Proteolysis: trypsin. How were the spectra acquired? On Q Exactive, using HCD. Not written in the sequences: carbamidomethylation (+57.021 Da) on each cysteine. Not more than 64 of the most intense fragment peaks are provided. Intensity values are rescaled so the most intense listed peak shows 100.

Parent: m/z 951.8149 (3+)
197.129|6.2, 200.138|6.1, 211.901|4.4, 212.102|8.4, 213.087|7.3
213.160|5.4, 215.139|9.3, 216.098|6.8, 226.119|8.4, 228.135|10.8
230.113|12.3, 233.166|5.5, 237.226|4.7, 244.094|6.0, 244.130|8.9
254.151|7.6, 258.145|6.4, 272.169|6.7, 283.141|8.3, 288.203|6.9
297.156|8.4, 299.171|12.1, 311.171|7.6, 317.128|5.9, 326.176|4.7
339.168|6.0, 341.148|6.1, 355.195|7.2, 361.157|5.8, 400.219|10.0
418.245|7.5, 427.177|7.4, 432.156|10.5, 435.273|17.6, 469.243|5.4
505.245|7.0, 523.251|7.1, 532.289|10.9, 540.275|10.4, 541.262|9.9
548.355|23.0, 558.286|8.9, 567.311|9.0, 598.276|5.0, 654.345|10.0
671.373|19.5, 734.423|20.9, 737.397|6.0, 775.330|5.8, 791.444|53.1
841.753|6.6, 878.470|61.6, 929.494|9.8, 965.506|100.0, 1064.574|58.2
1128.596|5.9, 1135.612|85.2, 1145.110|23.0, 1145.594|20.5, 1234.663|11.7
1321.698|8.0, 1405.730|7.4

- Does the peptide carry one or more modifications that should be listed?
  None.

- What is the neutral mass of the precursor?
  With 1.00728 as the proton mass, (m/z − 1.00728) × 3 = 2852.423 Da.

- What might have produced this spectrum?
  1. ANLTSAIETLCGVDSSVAVSSGGELFLR, probability 99%

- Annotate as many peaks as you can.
  197.129: int LT-H2O, 200.138: int NL-CO, 215.139: int LT, 228.135: int NL, 244.094: int GGE, 258.145: int SVA, 288.203: y2, 299.171: b3, 317.128: int CGV, 400.219: b4, 418.245: y3-NH3, 432.156: int CGVD, 435.273: y3, 469.243: b5-H2O, 540.275: b6-H2O, 541.262: b6-NH3, 548.355: y4, 558.286: b6, 654.345: b7-NH3, 671.373: b7, 734.423: y6, 791.444: y7, 878.470: y8, 965.506: y9, 1064.574: y10, 1135.612: y11, 1234.663: y12, 1321.698: y13

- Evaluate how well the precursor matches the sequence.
  Calculated m/z 951.8148 implies an error of +0.1 ppm.